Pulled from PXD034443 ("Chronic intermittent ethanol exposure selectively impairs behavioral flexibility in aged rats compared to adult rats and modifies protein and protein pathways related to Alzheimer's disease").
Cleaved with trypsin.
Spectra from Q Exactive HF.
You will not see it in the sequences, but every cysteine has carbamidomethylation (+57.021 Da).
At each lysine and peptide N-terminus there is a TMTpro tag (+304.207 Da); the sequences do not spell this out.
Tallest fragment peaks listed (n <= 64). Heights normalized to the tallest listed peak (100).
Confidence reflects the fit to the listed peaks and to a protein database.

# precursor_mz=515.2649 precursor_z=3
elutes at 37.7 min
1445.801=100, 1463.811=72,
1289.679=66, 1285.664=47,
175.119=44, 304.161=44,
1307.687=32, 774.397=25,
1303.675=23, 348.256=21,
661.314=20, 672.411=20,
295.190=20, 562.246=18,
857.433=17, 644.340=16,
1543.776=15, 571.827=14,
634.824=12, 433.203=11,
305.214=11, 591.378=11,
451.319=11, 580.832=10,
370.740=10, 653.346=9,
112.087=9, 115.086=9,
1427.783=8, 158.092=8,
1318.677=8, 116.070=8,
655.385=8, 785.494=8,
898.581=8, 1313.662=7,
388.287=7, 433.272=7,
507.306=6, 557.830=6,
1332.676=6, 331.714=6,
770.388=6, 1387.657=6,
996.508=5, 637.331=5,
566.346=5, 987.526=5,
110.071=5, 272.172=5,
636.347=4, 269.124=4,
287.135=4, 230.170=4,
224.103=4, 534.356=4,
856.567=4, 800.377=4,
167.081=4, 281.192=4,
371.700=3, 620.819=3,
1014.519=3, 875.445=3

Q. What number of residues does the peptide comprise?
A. It has 9 residues.

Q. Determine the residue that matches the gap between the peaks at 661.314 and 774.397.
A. The gap equals 113.083 and corresponds to leucine or isoleucine (L/I), which has a residue mass of 113.084.

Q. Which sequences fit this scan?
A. QRT(ph)LVEEER
Certainty: 99%

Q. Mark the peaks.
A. 112.087 -> Imm-R-17, 158.092 -> y1-17, 175.119 -> y1, 287.135 -> y2-17, 295.190 -> b2(2+), 304.161 -> y2, 305.214 -> tag ion, 433.203 -> y3, 433.272 -> b1, 507.306 -> b6-98(2+), 562.246 -> y4, 571.827 -> b7-98(2+), 620.819 -> b7(2+), 636.347 -> b8-98(2+), 661.314 -> y5, 672.411 -> b3-98, 770.388 -> b3, 774.397 -> y6, 785.494 -> b4-98, 857.433 -> y7-98, 1543.776 -> parent

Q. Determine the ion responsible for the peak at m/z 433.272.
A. The m/z 433.272 peak is b1, meaning the first residue (Q), charge 1+.